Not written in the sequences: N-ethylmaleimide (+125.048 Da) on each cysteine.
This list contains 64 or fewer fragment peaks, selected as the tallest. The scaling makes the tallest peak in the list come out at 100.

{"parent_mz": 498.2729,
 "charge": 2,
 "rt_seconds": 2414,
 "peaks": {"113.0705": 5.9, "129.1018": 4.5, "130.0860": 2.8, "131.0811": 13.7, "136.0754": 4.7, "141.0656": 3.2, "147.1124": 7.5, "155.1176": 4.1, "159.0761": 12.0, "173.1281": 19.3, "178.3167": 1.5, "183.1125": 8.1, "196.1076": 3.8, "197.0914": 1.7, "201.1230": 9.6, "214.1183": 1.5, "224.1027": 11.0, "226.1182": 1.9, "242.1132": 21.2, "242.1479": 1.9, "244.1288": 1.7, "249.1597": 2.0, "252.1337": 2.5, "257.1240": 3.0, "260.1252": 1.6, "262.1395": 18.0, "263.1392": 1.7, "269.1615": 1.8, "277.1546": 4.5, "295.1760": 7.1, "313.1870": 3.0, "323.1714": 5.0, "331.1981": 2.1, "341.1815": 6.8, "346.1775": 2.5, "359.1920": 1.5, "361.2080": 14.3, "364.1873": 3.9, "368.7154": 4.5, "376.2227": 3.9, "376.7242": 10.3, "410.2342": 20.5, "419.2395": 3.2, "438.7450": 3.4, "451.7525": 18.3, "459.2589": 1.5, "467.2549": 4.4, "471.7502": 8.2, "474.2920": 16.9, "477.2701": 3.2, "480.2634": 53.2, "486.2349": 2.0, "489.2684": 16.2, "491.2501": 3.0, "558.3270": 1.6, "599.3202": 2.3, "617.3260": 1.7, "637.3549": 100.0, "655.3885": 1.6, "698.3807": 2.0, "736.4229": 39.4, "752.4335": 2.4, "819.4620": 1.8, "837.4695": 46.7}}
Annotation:
129.1018 → y(1)-H2O
130.0860 → y(1)-NH3
131.0811 → a(2)
136.0754 → Y immonium
141.0656 → b(2)-H2O
147.1124 → y(1)
159.0761 → b(2)
173.1281 → TV-CO internal
183.1125 → TV-H2O internal
201.1230 → TV internal
242.1132 → b(3)-H2O
244.1288 → y(2)-H2O
249.1597 → YL-CO internal
260.1252 → b(3)
262.1395 → y(2)
263.1392 → VY internal
277.1546 → YL internal
331.1981 → a(4)
341.1815 → b(4)-H2O
346.1775 → TVY-H2O internal
359.1920 → b(4)
361.2080 → y(3)
364.1873 → TVY internal
368.7154 → y(6)++
376.2227 → VYL internal
410.2342 → y(7)-H2O++
419.2395 → y(7)++
474.2920 → y(4)
477.2701 → TVYL internal
489.2684 → prec-H2O++
491.2501 → YLVD internal
617.3260 → b(6)-H2O
637.3549 → y(5)
736.4229 → y(6)
819.4620 → y(7)-H2O
837.4695 → y(7)
Peptide matches:
- GTTVYLVDK (99%)
Formula: C45H74N10O15
Calculated monoisotopic mass: 994.5335 Da
Bonds covered: 7 of 8
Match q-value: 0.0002
Order taken from the database: G1-T2

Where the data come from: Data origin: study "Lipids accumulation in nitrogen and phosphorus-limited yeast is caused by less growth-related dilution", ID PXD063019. Organisms in this study: Yarrowia lipolytica and Rhodotorula toruloides. The digesting enzyme was trypsin. These are HCD spectra.